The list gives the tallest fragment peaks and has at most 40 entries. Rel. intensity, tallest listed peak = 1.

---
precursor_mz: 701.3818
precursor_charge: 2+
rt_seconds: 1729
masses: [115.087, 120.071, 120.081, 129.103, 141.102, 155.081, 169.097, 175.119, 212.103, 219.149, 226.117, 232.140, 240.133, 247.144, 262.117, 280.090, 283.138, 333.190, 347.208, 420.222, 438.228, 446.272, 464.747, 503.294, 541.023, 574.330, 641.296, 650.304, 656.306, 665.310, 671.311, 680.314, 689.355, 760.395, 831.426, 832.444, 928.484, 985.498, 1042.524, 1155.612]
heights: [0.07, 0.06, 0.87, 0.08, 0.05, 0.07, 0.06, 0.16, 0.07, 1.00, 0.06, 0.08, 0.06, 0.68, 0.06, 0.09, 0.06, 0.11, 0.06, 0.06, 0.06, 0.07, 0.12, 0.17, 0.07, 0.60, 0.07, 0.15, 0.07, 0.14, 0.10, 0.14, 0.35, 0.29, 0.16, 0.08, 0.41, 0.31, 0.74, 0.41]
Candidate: FVLGGPAADAGLTGR
How sure: 0.99
PTMs: none
Molecular formula: C62H100N18O19
Monoisotopic mass: 1400.7412 Da
Explained intensity: 84%
Cleavages seen: 13 of 14
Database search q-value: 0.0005
Organism: Plasmodium falciparum
Precursor neutral mass: 1400.749 Da
Identified fragments: 120.081 immonium F, 141.102 internal PA-28, 155.081 internal GP, 169.097 internal PA, 175.119 y(1), 212.103 internal GGP, 219.149 a(2), 226.117 internal GPA, 232.140 y(2), 240.133 internal PAA, 247.144 b(2), 283.138 internal GGPA, 333.190 y(3), 446.272 y(4), 464.747 y(10)(2+), 503.294 y(5), 574.330 y(6), 689.355 y(7), 760.395 y(8), 831.426 y(9), 928.484 y(10), 985.498 y(11), 1042.524 y(12), 1155.612 y(13)

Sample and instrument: The sample was obtained from Plasmodium falciparum 3D7. Saponin-isolated parasites lysed in NP-40 buffer, anti-HA immunoprecipitation with protein A/G beads, SDS elution, in-gel stacking, trypsin digestion; LC-MS/MS on Q Exactive HF with HCD fragmentation. Sample conditions: material: asexual blood-stage parasites (saponin-isolated); extract: anti-HA immunoprecipitate. Digestion protease: trypsin. The instrument in this experiment was Q Exactive HF; ions were fragmented by HCD.